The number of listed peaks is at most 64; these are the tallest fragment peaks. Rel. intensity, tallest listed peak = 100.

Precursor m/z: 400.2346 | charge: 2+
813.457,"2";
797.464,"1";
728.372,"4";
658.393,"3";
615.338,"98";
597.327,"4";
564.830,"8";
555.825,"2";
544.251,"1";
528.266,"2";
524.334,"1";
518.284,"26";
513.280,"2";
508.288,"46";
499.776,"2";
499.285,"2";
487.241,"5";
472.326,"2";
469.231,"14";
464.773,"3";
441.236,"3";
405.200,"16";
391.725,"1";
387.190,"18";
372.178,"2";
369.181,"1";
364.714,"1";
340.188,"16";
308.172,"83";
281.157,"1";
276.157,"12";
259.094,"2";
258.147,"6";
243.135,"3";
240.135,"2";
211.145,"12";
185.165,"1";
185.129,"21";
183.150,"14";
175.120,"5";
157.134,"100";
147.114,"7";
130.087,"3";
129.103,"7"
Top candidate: ALPLEEK, 99%
Modifications: none; Molecular formula: C36H62N8O12; Calculated monoisotopic mass: 798.4487 Da; Share of listed intensity explained: 83%; Protein match: Co-chaperonin GroES (groES, A0A8S0XB40); Organism: Acididesulfobacillus acetoxydans; Measured neutral mass: 798.455 Da; Residues whose order the peaks leave open: none
Identified fragments: {"y1-H2O": 129.103, "y1-NH3": 130.087, "y1": 147.114, "a2": 157.134, "int LP-CO": 183.150, "b2": 185.129, "int LP": 211.145, "int LE": 243.135, "y2-H2O": 258.147, "int EE": 259.094, "y2": 276.157, "y5++": 308.172, "int PLE": 340.188, "y6++": 364.714, "int LEE": 372.178, "y3-H2O": 387.190, "p-NH3++": 391.725, "y3": 405.200, "int PLEE": 469.231, "y4": 518.284, "y5-H2O": 597.327, "y5": 615.338}

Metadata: Organism(s): Acididesulfobacillus acetoxydans. Experimental condition: strain: DSM 29876; material: cells; medium: anoxic basal medium with glycerol and yeast extract; time: mid-exponential phase; treatment: sulfate as electron acceptor (20 mM sulfate). Proteolysis was carried out with trypsin. Instrument used: Orbitrap Exploris 480. Fragmentation used: HCD.